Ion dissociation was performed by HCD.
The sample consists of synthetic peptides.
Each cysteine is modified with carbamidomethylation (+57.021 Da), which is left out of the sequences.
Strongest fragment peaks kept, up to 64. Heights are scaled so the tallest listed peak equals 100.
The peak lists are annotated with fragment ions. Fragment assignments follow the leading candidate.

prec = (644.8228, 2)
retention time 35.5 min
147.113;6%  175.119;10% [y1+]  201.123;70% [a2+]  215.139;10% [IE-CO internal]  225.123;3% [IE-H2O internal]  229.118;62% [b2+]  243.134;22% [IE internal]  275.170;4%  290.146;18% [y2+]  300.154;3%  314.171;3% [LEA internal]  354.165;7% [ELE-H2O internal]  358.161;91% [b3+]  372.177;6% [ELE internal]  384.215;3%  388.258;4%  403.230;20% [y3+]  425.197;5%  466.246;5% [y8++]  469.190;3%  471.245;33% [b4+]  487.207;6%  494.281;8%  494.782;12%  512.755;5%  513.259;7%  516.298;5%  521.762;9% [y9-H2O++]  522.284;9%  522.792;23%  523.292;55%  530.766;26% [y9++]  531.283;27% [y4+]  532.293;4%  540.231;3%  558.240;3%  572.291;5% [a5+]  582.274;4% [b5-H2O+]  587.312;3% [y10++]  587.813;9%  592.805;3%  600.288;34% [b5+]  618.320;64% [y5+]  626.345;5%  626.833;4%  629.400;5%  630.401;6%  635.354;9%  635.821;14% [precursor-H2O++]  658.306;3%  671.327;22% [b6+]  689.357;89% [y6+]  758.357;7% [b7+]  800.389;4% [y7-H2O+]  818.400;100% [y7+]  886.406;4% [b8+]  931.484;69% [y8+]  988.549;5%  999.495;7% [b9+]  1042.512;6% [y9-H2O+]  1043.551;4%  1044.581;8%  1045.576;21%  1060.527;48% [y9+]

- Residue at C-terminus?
  Arginine (R).

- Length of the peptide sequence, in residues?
  The peptide is 11 residues long.

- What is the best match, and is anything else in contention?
  DIELEASQLDR
How sure: confident

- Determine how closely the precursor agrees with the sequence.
  A theoretical m/z of 644.8226 puts the error at +0.3 ppm.

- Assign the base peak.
  At m/z 818.400 the ion is y7+, which denotes the last 7 residues (EASQLDR), charge 1+.

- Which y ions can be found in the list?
  y1, y2, y3, y4, y5, y6, y7, y8, y9 and y10.

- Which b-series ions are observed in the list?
  b2, b3, b4, b5, b6, b7, b8 and b9.